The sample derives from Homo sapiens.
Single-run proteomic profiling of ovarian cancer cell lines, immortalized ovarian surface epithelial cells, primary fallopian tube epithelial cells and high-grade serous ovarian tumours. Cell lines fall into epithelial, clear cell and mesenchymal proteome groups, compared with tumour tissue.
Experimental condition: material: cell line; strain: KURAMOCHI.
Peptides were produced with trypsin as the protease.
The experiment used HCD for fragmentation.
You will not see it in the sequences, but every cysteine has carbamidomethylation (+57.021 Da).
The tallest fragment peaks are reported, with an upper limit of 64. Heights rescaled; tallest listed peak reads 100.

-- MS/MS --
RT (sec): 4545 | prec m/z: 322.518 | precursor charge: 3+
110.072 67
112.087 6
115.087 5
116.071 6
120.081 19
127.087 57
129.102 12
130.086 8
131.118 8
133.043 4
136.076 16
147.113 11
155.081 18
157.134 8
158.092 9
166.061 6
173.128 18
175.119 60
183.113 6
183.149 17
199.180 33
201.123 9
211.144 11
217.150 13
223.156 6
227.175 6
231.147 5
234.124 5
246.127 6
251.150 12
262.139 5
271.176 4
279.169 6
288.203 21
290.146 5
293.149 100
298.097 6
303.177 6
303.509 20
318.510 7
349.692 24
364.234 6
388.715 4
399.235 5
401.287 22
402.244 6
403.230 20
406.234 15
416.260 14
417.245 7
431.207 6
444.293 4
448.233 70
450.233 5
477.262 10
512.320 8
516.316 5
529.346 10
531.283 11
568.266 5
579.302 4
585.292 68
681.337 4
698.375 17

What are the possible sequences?
1. GPLLHCLR | firm

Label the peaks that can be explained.
175.12 y1; 288.20 y2; 448.23 y3; 585.29 y4; 293.15 y4++; 698.38 y5; 349.69 y5++; 406.23 y6++; 303.51 y7+++; 155.08 b2; 158.09 y1-NH3; 271.18 y2-NH3; 431.21 y3-NH3; 568.27 y4-NH3; 127.09 a2; 183.15 PL-CO internal; 199.18 LL-CO internal; 211.14 PL internal; 223.16 LH-CO internal; 227.18 LL internal; 251.15 LH internal; 298.10 HC internal; 364.23 LLH internal; 110.07 Imm-H; 112.09 Imm-R-NH3; 133.04 Imm-C(cam)